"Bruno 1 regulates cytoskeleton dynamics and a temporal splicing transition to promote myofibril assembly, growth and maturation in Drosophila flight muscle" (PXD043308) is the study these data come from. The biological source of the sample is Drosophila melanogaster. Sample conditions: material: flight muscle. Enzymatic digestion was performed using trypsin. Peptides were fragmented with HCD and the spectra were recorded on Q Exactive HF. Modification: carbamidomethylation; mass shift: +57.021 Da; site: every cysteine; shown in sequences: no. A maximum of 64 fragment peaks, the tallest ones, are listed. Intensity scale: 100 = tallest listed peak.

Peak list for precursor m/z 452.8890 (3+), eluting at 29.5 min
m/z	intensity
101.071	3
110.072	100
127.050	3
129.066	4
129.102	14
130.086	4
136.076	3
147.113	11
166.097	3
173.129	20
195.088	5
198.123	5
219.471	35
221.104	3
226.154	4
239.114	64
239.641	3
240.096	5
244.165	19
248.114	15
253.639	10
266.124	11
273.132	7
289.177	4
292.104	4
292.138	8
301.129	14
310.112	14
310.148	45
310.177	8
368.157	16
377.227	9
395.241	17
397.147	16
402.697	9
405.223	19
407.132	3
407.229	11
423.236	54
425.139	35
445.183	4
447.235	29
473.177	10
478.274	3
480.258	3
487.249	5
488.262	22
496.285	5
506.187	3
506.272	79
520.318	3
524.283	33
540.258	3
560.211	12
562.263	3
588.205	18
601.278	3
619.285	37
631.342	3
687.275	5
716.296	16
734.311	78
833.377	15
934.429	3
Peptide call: HTAITVDGDHYK (secure, 99%)
Error: -1.3 ppm
Intensity explained: 71%
Bond coverage: 10 of 11
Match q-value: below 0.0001
Protein: Protein Obscurin (Obsc, A8DYP0)
Position in protein: 1861-1872
Observed mass: 1355.645 Da
Assignments: {"imm. H": 110.072, "y(1)-18": 129.102, "y(1)-17": 130.086, "imm. Y": 136.076, "y(1)": 147.113, "b(2)-18": 221.104, "b(2)": 239.114, "b(5)-18^2": 253.639, "b(3)-18": 292.138, "int(HY)": 301.129, "int(GDH)": 310.112, "b(3)": 310.148, "y(2)": 310.177, "a(4)": 395.241, "b(4)-18": 405.223, "b(4)": 423.236, "int(DGDH)": 425.139, "y(3)": 447.235, "int(GDHY)": 473.177, "a(5)": 496.285, "b(5)-18": 506.272, "b(5)": 524.283, "y(4)": 562.263, "y(5)-18": 601.278, "y(5)": 619.285, "y(6)-18": 716.296, "y(6)": 734.311, "y(7)": 833.377, "y(8)": 934.429}